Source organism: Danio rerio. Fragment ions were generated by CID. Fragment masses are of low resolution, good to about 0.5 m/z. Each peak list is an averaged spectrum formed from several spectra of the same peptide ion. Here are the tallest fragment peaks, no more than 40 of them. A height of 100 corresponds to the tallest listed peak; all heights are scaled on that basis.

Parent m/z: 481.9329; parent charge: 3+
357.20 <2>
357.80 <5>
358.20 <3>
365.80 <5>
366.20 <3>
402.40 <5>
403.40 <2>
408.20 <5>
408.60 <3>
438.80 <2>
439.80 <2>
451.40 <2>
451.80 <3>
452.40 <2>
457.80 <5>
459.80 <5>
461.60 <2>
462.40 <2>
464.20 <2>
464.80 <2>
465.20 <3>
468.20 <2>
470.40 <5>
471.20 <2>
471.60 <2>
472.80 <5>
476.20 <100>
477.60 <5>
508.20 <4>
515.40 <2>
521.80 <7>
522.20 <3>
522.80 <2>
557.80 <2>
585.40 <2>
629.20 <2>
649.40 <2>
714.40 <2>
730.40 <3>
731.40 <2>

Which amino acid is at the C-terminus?
K (lysine).

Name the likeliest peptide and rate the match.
{"PFINIETNLPASK": "firm, 99%"}

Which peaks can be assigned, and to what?
y7	730.40
y7++	365.80
b3	358.20
b5	585.40
b6	714.40
prec-H2O+++	476.20
y7 isotope	731.40

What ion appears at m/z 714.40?
The peak at m/z 714.40 is the ion b6, which here means the first 6 residues (PFINIE), charge 1+.